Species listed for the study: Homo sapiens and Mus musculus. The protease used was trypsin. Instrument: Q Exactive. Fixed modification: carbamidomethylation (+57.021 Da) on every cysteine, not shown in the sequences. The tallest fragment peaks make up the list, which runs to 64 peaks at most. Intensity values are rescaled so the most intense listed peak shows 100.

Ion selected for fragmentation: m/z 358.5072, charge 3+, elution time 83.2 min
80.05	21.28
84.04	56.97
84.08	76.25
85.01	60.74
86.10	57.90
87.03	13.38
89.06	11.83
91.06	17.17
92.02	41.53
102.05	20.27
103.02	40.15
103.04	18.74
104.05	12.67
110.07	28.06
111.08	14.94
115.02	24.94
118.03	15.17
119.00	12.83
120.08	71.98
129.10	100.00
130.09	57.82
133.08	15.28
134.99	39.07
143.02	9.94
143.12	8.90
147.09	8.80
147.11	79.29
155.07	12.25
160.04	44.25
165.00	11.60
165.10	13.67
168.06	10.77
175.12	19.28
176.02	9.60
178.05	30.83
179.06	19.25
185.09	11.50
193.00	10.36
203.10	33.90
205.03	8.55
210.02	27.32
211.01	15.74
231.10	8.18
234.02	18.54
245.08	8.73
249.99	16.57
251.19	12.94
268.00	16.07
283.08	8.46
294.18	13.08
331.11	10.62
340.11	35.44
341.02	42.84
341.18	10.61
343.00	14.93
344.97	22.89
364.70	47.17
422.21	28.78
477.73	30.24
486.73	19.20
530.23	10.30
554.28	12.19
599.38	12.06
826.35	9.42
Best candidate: TEDFRMFK 0.99
PTMs: none
Intensity explained: 40%
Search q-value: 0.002
Order not shown by the fragments: F4-M6
Marked peaks:
mz,ion
147.11,y(1) +K
294.18,y(2) +F
364.70,y(5)(2+) +FRM
422.21,y(6)(2+) +D
486.73,y(7)(2+) +E
231.10,b(2) +TE
129.10,y(1)-H2O
130.09,y(1)-NH3
477.73,y(7)-H2O(2+)
203.10,a(2)
84.04,Imm-E-H2O
84.08,Imm-K-NH3
102.05,Imm-E
104.05,Imm-M
120.08,Imm-F